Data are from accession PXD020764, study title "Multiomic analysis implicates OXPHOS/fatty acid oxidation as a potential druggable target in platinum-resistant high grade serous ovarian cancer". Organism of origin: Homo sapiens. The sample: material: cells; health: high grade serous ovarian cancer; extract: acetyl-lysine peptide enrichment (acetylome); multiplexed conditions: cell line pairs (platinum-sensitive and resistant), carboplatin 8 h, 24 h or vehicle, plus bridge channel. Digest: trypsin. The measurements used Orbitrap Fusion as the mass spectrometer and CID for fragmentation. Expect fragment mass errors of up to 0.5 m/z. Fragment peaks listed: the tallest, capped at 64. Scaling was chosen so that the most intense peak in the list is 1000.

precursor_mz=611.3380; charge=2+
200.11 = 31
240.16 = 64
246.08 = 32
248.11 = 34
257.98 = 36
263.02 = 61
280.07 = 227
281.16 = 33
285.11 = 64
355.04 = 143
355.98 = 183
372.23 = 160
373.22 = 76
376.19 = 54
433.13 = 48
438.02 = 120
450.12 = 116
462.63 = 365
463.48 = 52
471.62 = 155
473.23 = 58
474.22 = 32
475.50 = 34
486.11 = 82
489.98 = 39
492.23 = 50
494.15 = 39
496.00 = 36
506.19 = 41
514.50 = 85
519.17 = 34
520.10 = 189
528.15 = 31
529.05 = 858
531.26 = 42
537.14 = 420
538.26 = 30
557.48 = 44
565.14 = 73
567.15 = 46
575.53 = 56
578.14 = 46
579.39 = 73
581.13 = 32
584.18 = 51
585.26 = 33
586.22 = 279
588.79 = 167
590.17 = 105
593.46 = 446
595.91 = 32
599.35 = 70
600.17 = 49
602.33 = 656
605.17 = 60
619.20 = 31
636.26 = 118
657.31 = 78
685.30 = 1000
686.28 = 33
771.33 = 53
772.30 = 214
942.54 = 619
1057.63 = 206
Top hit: (tmt)-ADGIVSK(ac)NF - confident, 99%
Elemental formula: C52[13C]4H89N12[15N]O17
Calculated monoisotopic mass: 1220.6604 Da
Precursor error: +0.9 ppm
Matched intensity: 49%
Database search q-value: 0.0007
Precursor neutral mass: 1220.661 Da
Assigned peaks:
280.07 y2
450.12 y3
537.14 y4
636.26 y5
473.23 b3
586.22 b4
685.30 b5
772.30 b6
942.54 b7
471.62 b7(2+)
263.02 y2-NH3
433.13 y3-NH3
519.17 y4-H2O
520.10 y4-NH3
619.20 y5-NH3
657.31 a5
602.33 prec-H2O(2+)
538.26 y4 13C
686.28 b5 13C